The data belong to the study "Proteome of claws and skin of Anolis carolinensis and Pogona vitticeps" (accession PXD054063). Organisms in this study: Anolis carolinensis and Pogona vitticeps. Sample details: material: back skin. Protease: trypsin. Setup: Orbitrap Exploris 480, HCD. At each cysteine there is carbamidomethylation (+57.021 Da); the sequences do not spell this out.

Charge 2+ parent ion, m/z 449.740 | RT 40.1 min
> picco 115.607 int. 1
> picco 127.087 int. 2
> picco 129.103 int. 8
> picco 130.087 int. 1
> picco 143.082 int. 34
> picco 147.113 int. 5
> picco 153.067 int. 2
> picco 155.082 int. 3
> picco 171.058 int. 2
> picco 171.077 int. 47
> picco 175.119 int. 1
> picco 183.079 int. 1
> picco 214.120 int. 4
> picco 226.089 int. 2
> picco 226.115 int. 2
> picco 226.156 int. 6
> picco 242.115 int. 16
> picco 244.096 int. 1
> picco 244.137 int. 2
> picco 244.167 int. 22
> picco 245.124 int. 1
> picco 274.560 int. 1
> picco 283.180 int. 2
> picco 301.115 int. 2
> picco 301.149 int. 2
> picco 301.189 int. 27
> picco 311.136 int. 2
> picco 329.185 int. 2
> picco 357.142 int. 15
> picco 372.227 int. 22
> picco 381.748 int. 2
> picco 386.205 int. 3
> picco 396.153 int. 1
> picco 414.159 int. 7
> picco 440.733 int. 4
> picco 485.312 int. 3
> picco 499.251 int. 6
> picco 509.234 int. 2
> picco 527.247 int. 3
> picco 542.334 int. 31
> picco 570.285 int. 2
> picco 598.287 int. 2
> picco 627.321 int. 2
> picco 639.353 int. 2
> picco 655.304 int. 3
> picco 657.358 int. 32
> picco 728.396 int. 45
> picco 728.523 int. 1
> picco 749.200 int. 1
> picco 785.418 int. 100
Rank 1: PGSDGIAGPK - 99%
Chemical formula: C38H63N11O14
Calculated monoisotopic mass: 897.4556 Da
Share of listed intensity explained: 47%
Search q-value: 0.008
Species: Anolis carolinensis
Measured neutral mass: 897.465 Da
Termini: one end was not made by the enzyme
Fragment ions: {"a2": 127.087, "y1-18": 129.103, "y1-17": 130.087, "y1": 147.113, "b2": 155.082, "a3": 214.120, "y2-18": 226.156, "b3": 242.115, "y2": 244.167, "y3-18": 283.180, "y3": 301.189, "y7^2": 329.185, "b4": 357.142, "y4": 372.227, "b5-18": 396.153, "b5": 414.159, "prec-18^2": 440.733, "y5": 485.312, "a6": 499.251, "b6-18": 509.234, "b6": 527.247, "y6": 542.334, "b7": 598.287, "y7-18": 639.353, "b8": 655.304, "y7": 657.358}